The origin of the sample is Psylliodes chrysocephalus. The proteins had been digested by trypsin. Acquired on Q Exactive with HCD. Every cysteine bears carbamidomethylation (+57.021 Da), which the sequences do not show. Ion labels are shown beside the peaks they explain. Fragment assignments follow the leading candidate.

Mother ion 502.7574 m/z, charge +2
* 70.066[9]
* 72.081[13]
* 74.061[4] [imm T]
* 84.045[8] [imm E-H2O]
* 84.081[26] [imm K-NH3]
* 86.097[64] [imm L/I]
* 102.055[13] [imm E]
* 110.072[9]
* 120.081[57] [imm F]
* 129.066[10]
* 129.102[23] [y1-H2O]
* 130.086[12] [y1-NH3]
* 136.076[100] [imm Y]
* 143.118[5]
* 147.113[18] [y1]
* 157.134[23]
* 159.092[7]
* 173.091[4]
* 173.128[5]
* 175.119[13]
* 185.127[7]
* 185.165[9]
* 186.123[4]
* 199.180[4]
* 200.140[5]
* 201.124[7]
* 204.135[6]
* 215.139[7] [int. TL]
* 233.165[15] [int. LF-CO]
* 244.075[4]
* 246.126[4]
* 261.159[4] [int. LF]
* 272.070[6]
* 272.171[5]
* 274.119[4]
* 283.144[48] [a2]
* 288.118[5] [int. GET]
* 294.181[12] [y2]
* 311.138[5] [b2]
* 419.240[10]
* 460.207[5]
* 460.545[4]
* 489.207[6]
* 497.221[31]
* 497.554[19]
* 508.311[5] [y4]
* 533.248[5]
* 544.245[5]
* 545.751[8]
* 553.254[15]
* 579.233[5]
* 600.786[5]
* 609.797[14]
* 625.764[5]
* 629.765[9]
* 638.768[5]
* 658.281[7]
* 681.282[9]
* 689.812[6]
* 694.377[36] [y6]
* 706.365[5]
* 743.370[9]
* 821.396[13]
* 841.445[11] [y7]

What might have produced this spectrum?
YFGETLFK
Probability correct: 0.98